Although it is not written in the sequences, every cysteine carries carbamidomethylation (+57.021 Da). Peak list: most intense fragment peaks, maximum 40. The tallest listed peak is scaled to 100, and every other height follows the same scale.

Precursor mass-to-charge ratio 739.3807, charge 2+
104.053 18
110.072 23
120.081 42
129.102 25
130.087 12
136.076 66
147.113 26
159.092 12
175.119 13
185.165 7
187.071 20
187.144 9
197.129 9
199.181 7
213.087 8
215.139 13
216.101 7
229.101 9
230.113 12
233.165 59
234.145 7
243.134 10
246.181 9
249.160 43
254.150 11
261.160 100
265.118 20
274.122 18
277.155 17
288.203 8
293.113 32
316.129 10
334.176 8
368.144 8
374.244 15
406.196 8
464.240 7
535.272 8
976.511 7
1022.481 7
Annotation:
147.113,y1
246.181,y2
976.511,y8
129.102,y1-H2O
130.087,y1-NH3
254.150,b3-H2O
First choice: GTLTECLEQSIVK
Probability correct: 0.75
Other possibilities: none
Precursor neutral mass: 1476.747 Da

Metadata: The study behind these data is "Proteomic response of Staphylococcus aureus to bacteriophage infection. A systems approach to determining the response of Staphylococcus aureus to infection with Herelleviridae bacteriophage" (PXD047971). This sample is of Staphylococcus aureus origin. Conditions of this sample: strain: SA191REV (sequence type 239); material: cells; medium: LB. Proteins were digested with trypsin. These spectra were measured on Q Exactive HF.